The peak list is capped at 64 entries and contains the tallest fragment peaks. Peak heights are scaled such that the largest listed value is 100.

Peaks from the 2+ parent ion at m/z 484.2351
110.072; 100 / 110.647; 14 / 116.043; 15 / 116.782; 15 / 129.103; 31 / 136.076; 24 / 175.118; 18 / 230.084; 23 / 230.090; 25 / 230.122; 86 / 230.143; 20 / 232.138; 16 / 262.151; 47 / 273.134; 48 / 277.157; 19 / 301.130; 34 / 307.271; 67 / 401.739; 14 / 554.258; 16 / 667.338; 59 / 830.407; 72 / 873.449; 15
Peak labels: {"110.072": "imm H", "136.076": "imm Y", "175.118": "y1", "262.151": "y2", "273.134": "a2", "277.157": "internal YL", "301.130": "b2", "554.258": "y4", "667.338": "y5", "830.407": "y6"}
Peptide: HYLYESR
Probability correct: 99%
Not ruled out: nothing close
PTMs: none; Error: -0.3 ppm; Bond coverage: 5 of 6; Protein's organism: Ixodes ricinus; Residues the ladder does not order: Y4-E5

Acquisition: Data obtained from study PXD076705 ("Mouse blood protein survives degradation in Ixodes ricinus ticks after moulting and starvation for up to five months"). Material from Ixodes ricinus was analysed. Pooled ticks were crushed in PBS with protease inhibitor, then reduced, alkylated and cleaned by SP3. Trypsin/Lys-C digest; nano C18 LC with a 66 min gradient; Q Exactive data-dependent acquisition, top 12. The sample: material: whole tick protein extract (pooled ticks). The protease here was trypsin. Instrument = Q Exactive HF; fragmentation = HCD.